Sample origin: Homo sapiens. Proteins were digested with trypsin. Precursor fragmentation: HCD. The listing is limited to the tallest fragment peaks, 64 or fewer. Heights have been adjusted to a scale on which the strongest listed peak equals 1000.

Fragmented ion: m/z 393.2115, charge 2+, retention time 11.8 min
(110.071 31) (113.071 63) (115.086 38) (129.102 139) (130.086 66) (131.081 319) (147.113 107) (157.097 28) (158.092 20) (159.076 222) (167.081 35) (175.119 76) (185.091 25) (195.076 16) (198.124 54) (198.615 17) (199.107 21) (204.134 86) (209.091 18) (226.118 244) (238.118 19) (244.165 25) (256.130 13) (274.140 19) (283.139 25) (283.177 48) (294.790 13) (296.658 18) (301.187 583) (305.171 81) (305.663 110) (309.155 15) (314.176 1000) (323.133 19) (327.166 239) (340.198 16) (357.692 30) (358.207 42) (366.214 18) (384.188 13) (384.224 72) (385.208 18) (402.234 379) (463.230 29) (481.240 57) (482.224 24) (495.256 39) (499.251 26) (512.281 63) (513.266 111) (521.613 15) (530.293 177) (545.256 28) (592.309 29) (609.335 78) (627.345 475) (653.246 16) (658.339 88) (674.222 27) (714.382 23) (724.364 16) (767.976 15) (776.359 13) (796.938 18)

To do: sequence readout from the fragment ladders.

The precursor ion (m/z 393.2115, charge 2+) has a neutral mass of 784.408 Da.

y series | from C-terminus | start H2O + H+ (19.018):
y1 147.113: +128.095 = K
y2 204.134: +57.021 = G
y3 301.187: +97.053 = P
y4 402.234: +101.047 = T
y5 530.293: +128.059 = Q
y6 627.345: +97.052 = P
y7 714.382: +87.037 = S
Delta mass, final y ion to intact peptide (MH+): 71.03 = A

b ladder as read from the N-terminus, with a proton (1.007) as the base:
b2 159.076: +158.069 = a gap (could be A + S, or G + T, in either order)
b3 256.130: +97.054 = P
b4 384.188: +128.058 = Q

The peptide matched here is ASPQTPGK; its mass is calculated as 784.408 Da.

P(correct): 0.99
Peaks accounted for: {"y1": 147.113, "y2": 204.134, "y3": 301.187, "y4": 402.234, "y5": 530.293, "y6": 627.345, "y6^2+": 314.176, "y7": 714.382, "y7^2+": 357.692, "b2": 159.076, "b3": 256.130, "b4": 384.188, "y1-H2O": 129.102, "y1-NH3": 130.086, "y3-H2O": 283.177, "y4-H2O": 384.224, "y4-NH3": 385.208, "y5-H2O": 512.281, "y5-NH3": 513.266, "y6-H2O": 609.335, "y6-H2O^2+": 305.171, "y6-NH3^2+": 305.663, "b3-H2O": 238.118, "a2": 131.081, "internal SP-CO": 157.097, "internal SP-H2O": 167.081, "internal SP": 185.091, "internal PQ-CO": 198.124, "internal TP": 199.107, "internal PQ": 226.118, "internal PQT-H2O": 309.155, "internal PQT": 327.166, "internal PQTPG": 481.240}